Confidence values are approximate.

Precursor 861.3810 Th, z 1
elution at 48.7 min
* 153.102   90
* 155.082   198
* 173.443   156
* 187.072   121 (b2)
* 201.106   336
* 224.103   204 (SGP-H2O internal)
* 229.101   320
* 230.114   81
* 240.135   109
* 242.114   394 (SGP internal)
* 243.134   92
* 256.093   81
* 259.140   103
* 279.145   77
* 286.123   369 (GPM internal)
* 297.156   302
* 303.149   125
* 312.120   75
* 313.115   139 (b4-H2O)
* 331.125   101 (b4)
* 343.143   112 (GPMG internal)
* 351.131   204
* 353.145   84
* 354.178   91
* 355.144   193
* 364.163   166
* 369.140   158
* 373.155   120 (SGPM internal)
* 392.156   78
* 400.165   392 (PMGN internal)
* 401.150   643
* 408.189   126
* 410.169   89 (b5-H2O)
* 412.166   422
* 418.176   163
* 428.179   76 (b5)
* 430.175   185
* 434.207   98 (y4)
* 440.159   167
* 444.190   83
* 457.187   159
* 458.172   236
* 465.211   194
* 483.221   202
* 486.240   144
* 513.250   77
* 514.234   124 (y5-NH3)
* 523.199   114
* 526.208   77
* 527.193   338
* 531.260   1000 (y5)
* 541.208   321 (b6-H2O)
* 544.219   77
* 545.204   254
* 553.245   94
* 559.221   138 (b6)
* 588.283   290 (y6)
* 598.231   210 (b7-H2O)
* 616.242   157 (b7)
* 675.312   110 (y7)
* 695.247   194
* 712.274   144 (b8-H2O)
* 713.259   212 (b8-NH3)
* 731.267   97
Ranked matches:
#1 GESGPMGNI 99%
Modified residues: none; Molecular formula: C34H56N10O14S; Calculated monoisotopic mass: 860.3698 Da; Mass error: +4.5 ppm; Backbone bonds with an ion: 6 of 8; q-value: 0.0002; Protein match: Elongation factor 2 (EEF2, P13639); Protein positions: 195-203; Precursor neutral mass: 860.374 Da

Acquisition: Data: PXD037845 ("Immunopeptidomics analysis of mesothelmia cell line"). The sample was obtained from Homo sapiens. Cryomilled cells lysed in IGEPAL buffer; HLA-I complexes captured with W6/32 antibody, eluted with 10% acetic acid, RP-HPLC fractionated into 48 fractions concatenated to 10; nanoLC C18 Orbitrap Fusion DDA, HCD, no enzyme. Digestion enzyme: none used. Spectrometer: Orbitrap Fusion.